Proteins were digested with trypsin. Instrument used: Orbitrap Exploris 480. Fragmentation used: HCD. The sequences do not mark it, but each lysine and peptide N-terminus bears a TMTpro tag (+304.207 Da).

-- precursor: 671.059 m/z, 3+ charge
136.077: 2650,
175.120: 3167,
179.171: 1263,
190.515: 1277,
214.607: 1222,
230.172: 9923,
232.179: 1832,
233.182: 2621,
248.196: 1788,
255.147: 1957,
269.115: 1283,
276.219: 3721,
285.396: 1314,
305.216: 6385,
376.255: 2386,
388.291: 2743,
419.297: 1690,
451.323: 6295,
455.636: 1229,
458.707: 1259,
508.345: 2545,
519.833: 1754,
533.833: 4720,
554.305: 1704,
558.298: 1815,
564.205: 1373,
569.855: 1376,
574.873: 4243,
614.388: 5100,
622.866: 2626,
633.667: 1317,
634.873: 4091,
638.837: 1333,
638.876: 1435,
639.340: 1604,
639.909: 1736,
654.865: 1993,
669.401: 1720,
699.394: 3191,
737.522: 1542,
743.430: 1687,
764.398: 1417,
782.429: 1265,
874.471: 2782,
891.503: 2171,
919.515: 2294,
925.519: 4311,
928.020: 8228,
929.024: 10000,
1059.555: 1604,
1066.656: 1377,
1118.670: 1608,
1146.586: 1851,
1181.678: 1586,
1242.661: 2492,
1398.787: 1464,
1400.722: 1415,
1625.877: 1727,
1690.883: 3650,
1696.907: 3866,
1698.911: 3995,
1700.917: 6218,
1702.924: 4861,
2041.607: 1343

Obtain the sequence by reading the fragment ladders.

Precursor record: m/z 671.059 | charge 3+ | neutral mass 2010.155 Da.

y-ion series, C-terminus onward, starting at 19.018 (water plus a proton):
y1 451.323: +432.305 = K(+304.21)
y2 614.388: +163.065 = Y
y3 743.430: +129.042 = E
y4 874.471: +131.041 = M
y6 1059.555: +185.084 = maybe A + N, or G + Q; order not shown
y7 1146.586: +87.031 = S
The whole peptide (MH+) lies 864.58 above the last y ion, matching maybe K(+304.21) + Q, after taking off the terminal +304.21; order not shown

For the b series, read from the N-terminus and start from a proton (1.007):
b1 737.522: +736.515 = K(+304.21) with the terminal +304.21
b? 1066.656: +329.134 = a gap, left open

b 737.522 plus y 1146.586 differs from the neutral mass plus two protons by 128.06 = Q
b 1066.656 plus y 1059.555 differs from the neutral mass plus two protons by 114.04 = N
b 1066.656 plus y 874.471 differs from the neutral mass plus two protons by 71.04 = A

The peptide that matches is KQSNAMEYK, with a calculated mass of 2010.139 Da.

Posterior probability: 99%
Assignments: 305.216 (intact tag) | 451.323 (y1) | 614.388 (y2) | 533.833 (b4²⁺) | 634.873 (b6²⁺) | 699.394 (b7²⁺) | 874.471 (y4) | 136.077 (Y immonium) | 1146.586 (y7) | 743.430 (y3) | 1059.555 (y6) | 737.522 (b1) | 1066.656 (b4)